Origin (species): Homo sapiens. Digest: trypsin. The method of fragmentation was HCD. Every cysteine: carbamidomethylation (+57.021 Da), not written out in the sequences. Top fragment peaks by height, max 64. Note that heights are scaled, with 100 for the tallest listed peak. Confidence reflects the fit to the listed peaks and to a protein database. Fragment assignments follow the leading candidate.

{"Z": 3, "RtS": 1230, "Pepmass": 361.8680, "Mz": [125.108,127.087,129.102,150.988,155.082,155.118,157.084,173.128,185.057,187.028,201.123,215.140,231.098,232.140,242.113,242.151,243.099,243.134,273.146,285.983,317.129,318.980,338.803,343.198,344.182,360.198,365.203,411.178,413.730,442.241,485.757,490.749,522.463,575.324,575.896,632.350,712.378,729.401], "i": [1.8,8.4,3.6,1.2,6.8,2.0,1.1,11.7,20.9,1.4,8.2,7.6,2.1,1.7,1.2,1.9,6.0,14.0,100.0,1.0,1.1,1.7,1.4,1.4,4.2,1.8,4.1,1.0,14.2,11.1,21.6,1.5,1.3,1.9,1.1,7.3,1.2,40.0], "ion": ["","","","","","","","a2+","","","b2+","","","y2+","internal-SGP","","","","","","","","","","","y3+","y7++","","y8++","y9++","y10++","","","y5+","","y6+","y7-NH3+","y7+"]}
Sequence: LSGPPGSKQGR
Posterior probability: 99%
Alternative assignments: none
Modifications: none
Chemical formula: C45H78N16O15
Calculated monoisotopic mass: 1082.5833 Da
Mass error: -1.0 ppm
Matched intensity: 39%
Bonds covered: 8 of 10
Neutral mass: 1082.582 Da